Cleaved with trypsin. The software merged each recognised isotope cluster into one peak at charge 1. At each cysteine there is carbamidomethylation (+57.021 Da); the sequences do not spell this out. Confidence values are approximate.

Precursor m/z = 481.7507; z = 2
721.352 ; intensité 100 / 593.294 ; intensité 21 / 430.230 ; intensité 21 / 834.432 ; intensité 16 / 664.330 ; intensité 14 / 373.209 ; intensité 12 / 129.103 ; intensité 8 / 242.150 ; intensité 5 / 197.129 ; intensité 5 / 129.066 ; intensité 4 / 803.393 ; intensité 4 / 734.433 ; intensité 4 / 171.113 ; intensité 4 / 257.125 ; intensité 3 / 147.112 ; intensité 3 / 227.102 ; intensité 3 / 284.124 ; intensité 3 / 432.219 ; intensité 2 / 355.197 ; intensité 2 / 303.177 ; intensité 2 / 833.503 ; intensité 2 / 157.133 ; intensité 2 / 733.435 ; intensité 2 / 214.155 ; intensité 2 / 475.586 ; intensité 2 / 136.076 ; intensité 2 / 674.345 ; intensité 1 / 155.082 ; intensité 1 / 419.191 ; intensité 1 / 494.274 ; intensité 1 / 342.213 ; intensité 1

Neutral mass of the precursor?
Computed: 961.487 Da. Method: (m/z − 1.00728) × 2.

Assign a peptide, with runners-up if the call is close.
GAIGAYGPEK (99%)

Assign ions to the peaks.
147.112 y1; 373.209 y3; 430.230 y4; 593.294 y5; 664.330 y6; 721.352 y7; 834.432 y8; 129.066 b2; 242.150 b3; 129.103 y1-18; 355.197 y3-18; 214.155 a3; 155.082 GP internal; 171.113 IG internal; 227.102 PE internal; 284.124 GPE internal; 136.076 immonium Y

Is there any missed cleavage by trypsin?
Missed cleavages: none.